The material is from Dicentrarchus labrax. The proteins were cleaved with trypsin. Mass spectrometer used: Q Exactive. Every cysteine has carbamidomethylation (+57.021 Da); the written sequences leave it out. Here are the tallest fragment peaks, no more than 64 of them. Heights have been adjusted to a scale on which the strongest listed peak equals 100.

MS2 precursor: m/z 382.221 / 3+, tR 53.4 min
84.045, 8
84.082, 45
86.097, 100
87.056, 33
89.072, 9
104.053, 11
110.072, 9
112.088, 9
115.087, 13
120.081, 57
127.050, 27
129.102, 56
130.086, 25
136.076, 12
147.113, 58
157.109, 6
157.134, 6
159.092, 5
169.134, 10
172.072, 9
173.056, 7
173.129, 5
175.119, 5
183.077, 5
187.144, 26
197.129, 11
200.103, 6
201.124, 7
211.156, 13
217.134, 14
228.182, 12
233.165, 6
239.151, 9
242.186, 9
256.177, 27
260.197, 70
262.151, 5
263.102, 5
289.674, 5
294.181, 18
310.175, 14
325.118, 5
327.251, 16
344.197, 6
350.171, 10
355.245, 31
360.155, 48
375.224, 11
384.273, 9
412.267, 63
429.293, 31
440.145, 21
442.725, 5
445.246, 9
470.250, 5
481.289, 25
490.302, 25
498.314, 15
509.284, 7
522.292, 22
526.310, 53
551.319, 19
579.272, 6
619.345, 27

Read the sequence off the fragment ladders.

Precursor m/z = 382.221, charge = 3+, neutral mass = 1143.641 Da.

y ladder, read from the C-terminal end, beginning with water plus a proton (19.018):
y1 147.113: +128.095 = K
y2 260.197: +113.084 = L/I
y3 375.224: +115.027 = D
y4 522.292: +147.068 = F
y5 619.345: +97.053 = P
Spacing between the final y ion and MH+: 525.30 = a gap, not read here

From the N-terminus, the b series, with one proton (1.007) as its origin:
b2 256.177: +255.170 = possibly R + V (order not shown)
b3 355.245: +99.068 = V
b4 412.267: +57.022 = G
b5 526.310: +114.043 = N

From these steps alone: [255.170 Da]VGNPFDLK. L is written for L/I.

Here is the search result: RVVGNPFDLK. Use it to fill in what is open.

255.170: RV, 255.170 by calculation
The peptide's calculated mass is 1143.640 Da.

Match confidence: 0.99
Fragment annotation:
84.082 → Imm-K-NH3
86.097 → Imm-L/I
87.056 → Imm-N
112.088 → Imm-R-NH3
120.081 → b2-NH3++
129.102 → y1-H2O
130.086 → y1-NH3
147.113 → y1
172.072 → internal GN
228.182 → a2
239.151 → b2-NH3
242.186 → y2-H2O
256.177 → b2
260.197 → y2
263.102 → internal FD
310.175 → y5++
327.251 → a3
355.245 → b3
360.155 → internal PFD
375.224 → y3
384.273 → a4
412.267 → b4
445.246 → y8++
498.314 → a5
509.284 → b5-NH3
522.292 → y4
526.310 → b5
619.345 → y5